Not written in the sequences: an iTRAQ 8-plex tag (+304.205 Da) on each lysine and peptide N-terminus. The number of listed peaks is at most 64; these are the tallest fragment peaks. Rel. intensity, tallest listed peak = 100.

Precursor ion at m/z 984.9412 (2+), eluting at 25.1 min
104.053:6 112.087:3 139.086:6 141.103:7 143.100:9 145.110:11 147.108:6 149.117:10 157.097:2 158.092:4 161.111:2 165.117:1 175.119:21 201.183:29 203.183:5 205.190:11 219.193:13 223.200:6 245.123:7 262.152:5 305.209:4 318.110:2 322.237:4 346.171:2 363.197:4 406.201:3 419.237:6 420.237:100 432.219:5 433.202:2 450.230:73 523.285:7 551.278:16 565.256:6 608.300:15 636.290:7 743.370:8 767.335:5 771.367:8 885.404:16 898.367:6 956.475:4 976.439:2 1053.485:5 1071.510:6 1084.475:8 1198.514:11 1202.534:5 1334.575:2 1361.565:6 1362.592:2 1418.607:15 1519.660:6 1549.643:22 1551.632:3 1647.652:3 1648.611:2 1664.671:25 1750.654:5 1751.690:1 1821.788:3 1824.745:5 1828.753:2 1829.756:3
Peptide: DMGYNVSMMADSTSR, almost certain
Cleavages seen: 13 of 14
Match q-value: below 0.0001
Order not shown by the fragments: V6-S7
Ion assignments: {"y1": 175.119, "y2": 262.152, "y3": 363.197, "y4": 450.230, "y5": 565.256, "y6": 636.290, "y7": 767.335, "y8": 898.367, "y10": 1084.475, "y11": 1198.514, "y12": 1361.565, "y13": 1418.607, "y14": 1549.643, "b1": 420.237, "b2": 551.278, "b3": 608.300, "b4": 771.367, "b5": 885.404, "b7": 1071.510, "b8": 1202.534, "b11": 1519.660, "y1-NH3": 158.092, "y2-NH3": 245.123, "y3-NH3": 346.171, "y4-H2O": 432.219, "y4-NH3": 433.202, "b7-H2O": 1053.485, "a2": 523.285, "a4": 743.370, "parent-NH3++": 976.439, "int. MAD": 318.110, "imm M": 104.053, "imm R-NH3": 112.087}

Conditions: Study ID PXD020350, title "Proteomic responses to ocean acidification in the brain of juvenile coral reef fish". The specimen is from Acanthochromis polyacanthus. The sample: material: whole brain; time: juvenile, 5 weeks old; extract: protein, tryptic peptides, SCX fractionated; mixed channels: control and elevated CO2 (short-term, long-term, inter-generational) for sensitive and tolerant parental phenotypes. The peptides come from proteins digested with trypsin. Data acquired on Q Exactive HF.